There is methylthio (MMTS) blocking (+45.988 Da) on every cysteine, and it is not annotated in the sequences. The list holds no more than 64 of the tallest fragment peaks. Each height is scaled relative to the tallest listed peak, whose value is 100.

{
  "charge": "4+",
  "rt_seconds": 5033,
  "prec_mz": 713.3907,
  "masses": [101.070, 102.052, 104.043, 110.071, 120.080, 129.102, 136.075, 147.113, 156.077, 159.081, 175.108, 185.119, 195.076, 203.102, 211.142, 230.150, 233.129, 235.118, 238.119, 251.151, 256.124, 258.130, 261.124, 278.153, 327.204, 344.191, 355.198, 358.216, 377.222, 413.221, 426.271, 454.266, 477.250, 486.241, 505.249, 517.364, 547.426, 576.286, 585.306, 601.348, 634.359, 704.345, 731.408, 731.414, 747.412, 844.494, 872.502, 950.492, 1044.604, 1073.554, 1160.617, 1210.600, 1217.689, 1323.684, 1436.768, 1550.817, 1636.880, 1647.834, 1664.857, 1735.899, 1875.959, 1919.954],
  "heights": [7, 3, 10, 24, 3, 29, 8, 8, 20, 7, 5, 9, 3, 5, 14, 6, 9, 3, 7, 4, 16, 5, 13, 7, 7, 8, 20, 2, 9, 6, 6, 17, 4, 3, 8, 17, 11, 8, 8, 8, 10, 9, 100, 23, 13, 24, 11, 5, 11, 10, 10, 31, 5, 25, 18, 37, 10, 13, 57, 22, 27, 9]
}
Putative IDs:
1. YPLMAGAAANIHIINNAASILPSAVVMK, confident, 99%
Precursor mass error: +1.4 ppm
Intensity explained: 59%
Bonds covered: 18 of 27
Stretches of unproven order: Y1-P2, L3-M4, G6-A7, A8-I11, S19-I20, S23-V25
Ions assigned: 110.07 (imm H); 129.10 (y1-H2O); 136.08 (imm Y); 147.11 (y1); 233.13 (a2); 251.15 (internal IH); 261.12 (b2); 278.15 (y2); 355.20 (internal PSAV); 377.22 (y3); 413.22 (internal PLMA); 454.27 (internal PSAVV); 477.25 (a4); 505.25 (b4); 576.29 (b5); 585.31 (internal PSAVVM); 634.36 (y6); 704.35 (b7); 731.41 (y7); 844.49 (y8); 1044.60 (y10); 1073.55 (b11); 1210.60 (b12); 1323.68 (b13); 1436.77 (b14); 1550.82 (b15); 1647.83 (b16-NH3); 1664.86 (b16); 1735.90 (b17); 1875.96 (b19-H2O)

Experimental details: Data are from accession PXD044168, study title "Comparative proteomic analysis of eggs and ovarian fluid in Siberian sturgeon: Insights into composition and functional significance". Species: Acipenser baerii. Proteins were proteolysed with trypsin. The experiment used Orbitrap Exploris 480 as its mass spectrometer.